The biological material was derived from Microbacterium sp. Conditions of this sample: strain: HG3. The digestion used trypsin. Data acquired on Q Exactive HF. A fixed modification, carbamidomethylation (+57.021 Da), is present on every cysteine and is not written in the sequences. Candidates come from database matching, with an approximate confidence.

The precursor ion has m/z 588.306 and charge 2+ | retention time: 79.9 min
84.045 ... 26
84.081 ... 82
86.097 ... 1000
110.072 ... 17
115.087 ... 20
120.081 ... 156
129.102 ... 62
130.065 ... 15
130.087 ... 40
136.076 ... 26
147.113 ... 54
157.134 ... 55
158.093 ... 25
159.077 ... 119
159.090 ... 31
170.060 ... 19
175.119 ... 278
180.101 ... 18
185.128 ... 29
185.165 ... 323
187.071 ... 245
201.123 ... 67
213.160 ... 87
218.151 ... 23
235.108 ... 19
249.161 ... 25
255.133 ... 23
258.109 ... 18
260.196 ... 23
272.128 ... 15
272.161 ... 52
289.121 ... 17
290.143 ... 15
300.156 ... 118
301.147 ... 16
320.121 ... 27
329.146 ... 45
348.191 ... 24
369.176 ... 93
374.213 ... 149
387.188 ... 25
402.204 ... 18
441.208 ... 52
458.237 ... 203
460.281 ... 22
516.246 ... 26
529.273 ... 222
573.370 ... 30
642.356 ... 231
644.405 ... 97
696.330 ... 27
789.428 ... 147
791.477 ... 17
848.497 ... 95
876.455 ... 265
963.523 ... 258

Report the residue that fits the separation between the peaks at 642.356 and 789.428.
The separation is 147.072, consistent with phenylalanine (F) at residue mass 147.068.

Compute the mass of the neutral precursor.
Taking the proton mass 1.00728 off the m/z and then multiplying by 2 gives 1174.597 Da.

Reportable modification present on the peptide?
Nope.

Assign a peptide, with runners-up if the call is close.
DALSFLAPADR
Estimated confidence: 99%

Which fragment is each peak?
86.097 -> Imm-L/I, 120.081 -> Imm-F, 157.134 -> internal-AL-CO, 158.093 -> y1-NH3, 159.077 -> a2, 175.119 -> y1, 185.128 -> internal-AL, 187.071 -> b2, 201.123 -> internal-LS, 235.108 -> internal-SF, 272.161 -> a3, 290.143 -> y2, 300.156 -> b3, 348.191 -> internal-LSF, 369.176 -> b4-H2O, 387.188 -> b4, 441.208 -> y4-NH3, 458.237 -> y4, 516.246 -> b5-H2O, 529.273 -> y5, 642.356 -> y6, 789.428 -> y7, 876.455 -> y8

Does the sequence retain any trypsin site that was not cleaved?
There are none.

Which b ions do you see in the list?
b2, b3 and b4.